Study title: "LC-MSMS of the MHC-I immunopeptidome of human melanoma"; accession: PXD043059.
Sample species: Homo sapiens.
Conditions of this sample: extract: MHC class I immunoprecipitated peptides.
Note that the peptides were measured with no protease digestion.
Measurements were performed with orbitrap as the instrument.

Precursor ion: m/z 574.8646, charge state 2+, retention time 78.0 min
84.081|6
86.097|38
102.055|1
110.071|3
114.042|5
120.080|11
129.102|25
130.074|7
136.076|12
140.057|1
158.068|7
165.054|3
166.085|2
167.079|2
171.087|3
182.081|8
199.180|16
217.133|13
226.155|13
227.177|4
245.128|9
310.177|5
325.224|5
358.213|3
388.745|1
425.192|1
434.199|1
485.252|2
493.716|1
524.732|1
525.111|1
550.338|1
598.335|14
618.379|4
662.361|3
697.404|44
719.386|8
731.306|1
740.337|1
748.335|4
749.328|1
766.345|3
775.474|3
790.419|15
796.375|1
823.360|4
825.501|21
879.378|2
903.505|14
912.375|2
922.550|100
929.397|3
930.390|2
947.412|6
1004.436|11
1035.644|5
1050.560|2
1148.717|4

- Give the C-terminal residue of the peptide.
  F (phenylalanine).

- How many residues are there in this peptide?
  9 amino acid residues.

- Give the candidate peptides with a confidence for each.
  ILPKVIYRF
Match confidence: 0.99

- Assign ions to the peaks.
  y7 = 922.550, y5 = 697.404, imm L/I = 86.097, y6 = 825.501, a2 = 199.180, y4 = 598.335, int(PK) = 226.155, imm Y = 136.076, imm F = 120.080, imm K-NH3 = 84.081, y8 = 1035.644, int(PKV) = 325.224, b2 = 227.177, prec = 1148.717, y1 = 166.085, y3 = 485.252

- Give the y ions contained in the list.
  y1, y3, y4, y5, y6, y7 and y8.

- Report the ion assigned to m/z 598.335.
  The ion at m/z 598.335 is y4, corresponding to the last 4 residues (IYRF), charge 1+.

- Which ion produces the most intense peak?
  The annotation at m/z 922.550 is y7, which stands for the last 7 residues (PKVIYRF), charge 1+.